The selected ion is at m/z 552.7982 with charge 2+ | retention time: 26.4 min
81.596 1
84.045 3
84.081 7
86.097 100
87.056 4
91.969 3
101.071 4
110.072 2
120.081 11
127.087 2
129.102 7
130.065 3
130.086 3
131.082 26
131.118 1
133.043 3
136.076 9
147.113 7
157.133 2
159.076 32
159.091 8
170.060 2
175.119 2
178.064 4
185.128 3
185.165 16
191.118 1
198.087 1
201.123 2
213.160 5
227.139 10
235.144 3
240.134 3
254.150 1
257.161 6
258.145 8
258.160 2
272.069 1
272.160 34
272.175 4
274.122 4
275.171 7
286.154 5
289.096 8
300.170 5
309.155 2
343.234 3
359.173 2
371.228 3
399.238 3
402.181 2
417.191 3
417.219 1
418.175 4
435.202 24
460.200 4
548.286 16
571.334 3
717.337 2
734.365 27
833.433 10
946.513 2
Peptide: SALVWLC[+57.0215]QK
Estimated confidence: 99%
Mods: carbamidomethylation on C7 | Formula: C50H81N13O13S | Calculated mass: 1103.5798 Da | Precursor error: +1.9 ppm | Matched intensity: 85%
Peak identities: y1 = 147.113, y2 = 275.171, y3 = 435.202, y4 = 548.286, y5 = 734.365, y6 = 833.433, y6 2+ = 417.219, y7 = 946.513, b2 = 159.076, b3 = 272.160, b4 = 371.228, y1-H2O = 129.102, y1-NH3 = 130.086, y2-H2O = 257.161, y2-NH3 = 258.145, y3-H2O = 417.191, y3-NH3 = 418.175, y5-NH3 = 717.337, y5-NH3 2+ = 359.173, b3-H2O = 254.150, a2 = 131.082, a4 = 343.234, int. AL-CO = 157.133, int. AL = 185.128, int. LV-CO = 185.165, int. LV = 213.160, int. VW-CO = 258.160, int. WL-CO = 272.175, int. LC[+57.0215] = 274.122, int. VW = 286.154, int. C[+57.0215]Q = 289.096, int. WL = 300.170, int. LVW = 399.238, int. LC[+57.0215]Q = 402.181, int. WLC[+57.0215] = 460.200, immonium Q-NH3 = 84.045, immonium K-NH3 = 84.081, immonium L/I = 86.097, immonium Q = 101.071, immonium C(cam) = 133.043, immonium W = 159.091

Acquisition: The protease here was trypsin. The fragmentation method was HCD, and the measurements were made on Q Exactive.